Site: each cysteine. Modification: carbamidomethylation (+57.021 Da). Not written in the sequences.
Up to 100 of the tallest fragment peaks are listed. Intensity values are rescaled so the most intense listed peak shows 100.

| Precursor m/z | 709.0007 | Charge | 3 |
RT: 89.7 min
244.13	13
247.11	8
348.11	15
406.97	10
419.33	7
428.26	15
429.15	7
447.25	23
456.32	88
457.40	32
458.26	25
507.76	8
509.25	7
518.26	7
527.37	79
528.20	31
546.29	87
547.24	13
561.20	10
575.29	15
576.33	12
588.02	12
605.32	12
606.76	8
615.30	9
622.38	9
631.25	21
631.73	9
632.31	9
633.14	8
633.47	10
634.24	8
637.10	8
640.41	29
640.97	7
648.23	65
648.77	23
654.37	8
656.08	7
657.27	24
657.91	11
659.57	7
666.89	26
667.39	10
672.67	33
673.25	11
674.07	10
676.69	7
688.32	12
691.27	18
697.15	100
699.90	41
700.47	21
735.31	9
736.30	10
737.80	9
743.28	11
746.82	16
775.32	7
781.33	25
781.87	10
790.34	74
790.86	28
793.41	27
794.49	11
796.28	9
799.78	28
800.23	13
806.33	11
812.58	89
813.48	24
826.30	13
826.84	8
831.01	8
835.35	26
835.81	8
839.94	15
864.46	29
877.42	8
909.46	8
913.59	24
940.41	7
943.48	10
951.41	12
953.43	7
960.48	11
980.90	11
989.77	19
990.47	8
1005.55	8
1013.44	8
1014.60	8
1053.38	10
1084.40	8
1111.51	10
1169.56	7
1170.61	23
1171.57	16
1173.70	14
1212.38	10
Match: TMDVVSCASCTTN[Deamidated]GLAPLVK
Reliability: 0.99
Calculated monoisotopic mass: 2123.9901 Da | Precursor mass error: -4.6 ppm | Observed mass: 2123.980 Da | Order taken from the database: T1-D3, P17-L18, V19-K20
Assigned peaks: y7 at 697.15, y8 at 812.58, y4 at 456.32, b5 at 546.29, y5 at 527.37, y15 2+ at 790.34, b12-H2O 2+ at 648.23, y4 isotope at 457.40, y5 isotope at 528.20, b8 at 864.46, y6 at 640.41, b15 2+ at 799.78, b7 at 793.41, b16 2+ at 835.35, y13 2+ at 666.89, y8 isotope at 813.48, y9 at 913.59, b12 2+ at 657.27, b4 at 447.25, y14 2+ at 746.82, b3 at 348.11, y16 2+ at 839.94, b5 isotope at 547.24, b9 at 951.41, y11 2+ at 588.02, b7 isotope at 794.49, b14 2+ at 743.28, b11 at 1212.38, b10 at 1111.51, y8 2+ at 406.97, b6 at 633.47, y6-H2O or y12-H2O 2+ at 622.38, b6-H2O at 615.30, y10 at 1014.60, b11 2+ at 606.76, y10 2+ at 507.76, a5 at 518.26, b7-H2O at 775.32, b18 2+ at 940.41

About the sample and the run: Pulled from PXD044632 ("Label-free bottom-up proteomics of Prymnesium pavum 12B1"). The origin of the sample is Prymnesium parvum. Sample conditions: strain: 12B1; material: lyophilized cell pellet; extract: tryptic peptides (urea/SDS lysate). Proteins were subjected to digestion with trypsin. The mass spectrometer used was Orbitrap Fusion, with CID as the fragmentation method. The fragment scans are low resolution (about ±0.5 m/z).